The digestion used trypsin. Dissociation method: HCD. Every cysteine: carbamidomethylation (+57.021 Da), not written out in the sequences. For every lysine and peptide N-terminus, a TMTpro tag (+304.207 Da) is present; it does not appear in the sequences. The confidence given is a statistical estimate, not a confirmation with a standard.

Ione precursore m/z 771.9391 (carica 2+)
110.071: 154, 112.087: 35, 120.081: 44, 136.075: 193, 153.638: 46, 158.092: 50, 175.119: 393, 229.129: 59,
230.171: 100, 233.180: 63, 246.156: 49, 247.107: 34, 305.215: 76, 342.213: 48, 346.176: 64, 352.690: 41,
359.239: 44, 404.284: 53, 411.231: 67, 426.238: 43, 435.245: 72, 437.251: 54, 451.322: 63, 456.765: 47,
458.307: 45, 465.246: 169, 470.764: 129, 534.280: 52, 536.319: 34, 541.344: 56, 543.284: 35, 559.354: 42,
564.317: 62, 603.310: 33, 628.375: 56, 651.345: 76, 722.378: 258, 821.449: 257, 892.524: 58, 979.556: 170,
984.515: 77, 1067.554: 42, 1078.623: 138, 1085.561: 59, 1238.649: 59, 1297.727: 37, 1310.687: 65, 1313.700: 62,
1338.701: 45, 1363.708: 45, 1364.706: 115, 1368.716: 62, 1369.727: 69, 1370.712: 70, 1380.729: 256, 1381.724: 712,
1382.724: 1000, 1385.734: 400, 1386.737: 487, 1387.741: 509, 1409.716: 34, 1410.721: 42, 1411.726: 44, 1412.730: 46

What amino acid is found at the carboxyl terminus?
R, arginine.

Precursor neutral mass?
(m/z − 1.00728) × 2 = 1541.864 Da.

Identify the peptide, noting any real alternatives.
CVSAVYTVLAR 99%

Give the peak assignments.
| m/z | ion |
|---|---|
| 112.087 | immonium R-NH3 |
| 136.075 | immonium Y |
| 158.092 | y1-NH3+ |
| 175.119 | y1+ |
| 229.129 | y2-NH3+ |
| 246.156 | y2+ |
| 305.215 | cleaved tag |
| 342.213 | y3-NH3+ |
| 359.239 | y3+ |
| 437.251 | a1+ |
| 458.307 | y4+ |
| 465.246 | b1+ |
| 536.319 | a2+ |
| 541.344 | y5-H2O+ |
| 559.354 | y5+ |
| 564.317 | b2+ |
| 651.345 | b3+ |
| 722.378 | b4+ |
| 821.449 | b5+ |
| 892.524 | y8+ |
| 979.556 | y9+ |
| 984.515 | b6+ |
| 1067.554 | b7-H2O+ |
| 1078.623 | y10+ |
| 1085.561 | b7+ |

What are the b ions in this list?
b1, b2, b3, b4, b5, b6 and b7.

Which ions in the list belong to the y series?
y1, y2, y3, y4, y5, y8, y9 and y10.

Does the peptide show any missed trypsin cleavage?
Zero missed sites.